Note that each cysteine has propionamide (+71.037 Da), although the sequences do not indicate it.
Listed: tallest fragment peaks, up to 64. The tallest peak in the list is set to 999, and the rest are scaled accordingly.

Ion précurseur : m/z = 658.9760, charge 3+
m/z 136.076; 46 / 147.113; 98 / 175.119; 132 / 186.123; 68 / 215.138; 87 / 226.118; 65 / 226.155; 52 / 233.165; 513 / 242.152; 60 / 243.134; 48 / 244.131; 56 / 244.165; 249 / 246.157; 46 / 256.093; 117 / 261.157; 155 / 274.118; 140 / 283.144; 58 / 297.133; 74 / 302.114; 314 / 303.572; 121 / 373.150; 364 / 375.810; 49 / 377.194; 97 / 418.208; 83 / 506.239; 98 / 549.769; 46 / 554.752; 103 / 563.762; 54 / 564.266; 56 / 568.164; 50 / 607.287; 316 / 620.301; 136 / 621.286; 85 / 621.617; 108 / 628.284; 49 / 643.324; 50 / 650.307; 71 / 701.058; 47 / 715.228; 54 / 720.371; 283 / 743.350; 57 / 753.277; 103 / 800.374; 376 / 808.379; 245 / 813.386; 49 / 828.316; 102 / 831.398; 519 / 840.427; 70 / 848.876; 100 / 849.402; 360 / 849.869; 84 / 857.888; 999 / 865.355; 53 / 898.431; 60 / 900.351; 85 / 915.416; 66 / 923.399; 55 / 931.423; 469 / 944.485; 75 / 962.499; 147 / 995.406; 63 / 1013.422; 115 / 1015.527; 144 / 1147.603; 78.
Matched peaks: 175.119 -> y1, 186.123 -> GK internal, 215.138 -> LT internal, 233.165 -> a2, 243.134 -> LE internal, 246.157 -> y2, 261.157 -> b2, 377.194 -> y3, 506.239 -> y4, 554.752 -> b10-H2O^2, 563.762 -> b10^2, 564.266 -> b10^2 M+1, 607.287 -> y5, 621.286 -> y16^3, 621.617 -> y16^3 M+1, 628.284 -> b11^2, 720.371 -> y6, 800.374 -> y14^2, 828.316 -> b7, 831.398 -> y7-H2O, 848.876 -> y15-H2O^2, 857.888 -> y15^2, 931.423 -> y16^2, 944.485 -> y8-H2O, 962.499 -> y8, 1013.422 -> b9, 1147.603 -> y10
Peptide call: LFDSNNDGKLELTEMAR, carrying a sodium ion in place of a proton (+21.982 Da) at an undetermined site, good
Measured neutral mass: 1973.906 Da

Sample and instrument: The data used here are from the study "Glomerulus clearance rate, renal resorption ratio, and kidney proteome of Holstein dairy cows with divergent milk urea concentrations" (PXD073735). Taxonomy: Bos taurus. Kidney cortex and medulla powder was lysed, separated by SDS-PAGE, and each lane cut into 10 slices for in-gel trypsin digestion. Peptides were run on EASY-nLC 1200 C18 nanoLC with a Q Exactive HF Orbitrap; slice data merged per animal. Sample conditions: strain: German Holstein; material: kidney cortex and medulla; medium: total mixed ration, 15% crude protein. The peptides result from digestion with trypsin. Acquisition was done on Q Exactive HF.